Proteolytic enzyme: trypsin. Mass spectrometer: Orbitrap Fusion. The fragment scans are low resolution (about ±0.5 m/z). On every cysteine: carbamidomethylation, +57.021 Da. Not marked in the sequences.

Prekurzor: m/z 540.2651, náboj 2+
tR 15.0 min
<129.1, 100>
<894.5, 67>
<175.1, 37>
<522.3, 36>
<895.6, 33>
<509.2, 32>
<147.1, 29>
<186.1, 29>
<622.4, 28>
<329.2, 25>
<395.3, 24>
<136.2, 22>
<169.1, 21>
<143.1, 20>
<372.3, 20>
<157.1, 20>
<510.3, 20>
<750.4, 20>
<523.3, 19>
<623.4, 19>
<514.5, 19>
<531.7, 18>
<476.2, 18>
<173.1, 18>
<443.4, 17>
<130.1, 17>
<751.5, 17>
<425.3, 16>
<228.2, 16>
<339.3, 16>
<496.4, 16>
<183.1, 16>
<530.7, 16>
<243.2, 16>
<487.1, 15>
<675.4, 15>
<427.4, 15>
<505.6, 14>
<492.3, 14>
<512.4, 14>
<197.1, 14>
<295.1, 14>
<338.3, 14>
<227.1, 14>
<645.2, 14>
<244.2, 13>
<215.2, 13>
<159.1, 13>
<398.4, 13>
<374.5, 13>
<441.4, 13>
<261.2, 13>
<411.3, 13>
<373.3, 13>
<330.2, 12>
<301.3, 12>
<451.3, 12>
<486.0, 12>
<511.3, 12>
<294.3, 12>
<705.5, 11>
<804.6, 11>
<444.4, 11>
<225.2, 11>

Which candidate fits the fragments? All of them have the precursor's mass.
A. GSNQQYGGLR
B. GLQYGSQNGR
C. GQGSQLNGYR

Select C (GQGSQLNGYR).

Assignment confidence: very strong, 99%
Fragment annotation:
imm(Y) 136.2
y1-H2O+ 157.1
b2-NH3+ 169.1
y1+ 175.1
b2+ 186.1
a3+ 215.2
b3-H2O+ 225.2
b3+ 243.2
b4+ 330.2
y2+ 338.3
y3+ 395.3
y4-NH3+ 492.3
y4+ 509.2
y5+ 622.4
y6+ 750.4
y8+ 894.5
y8+ isotope 895.6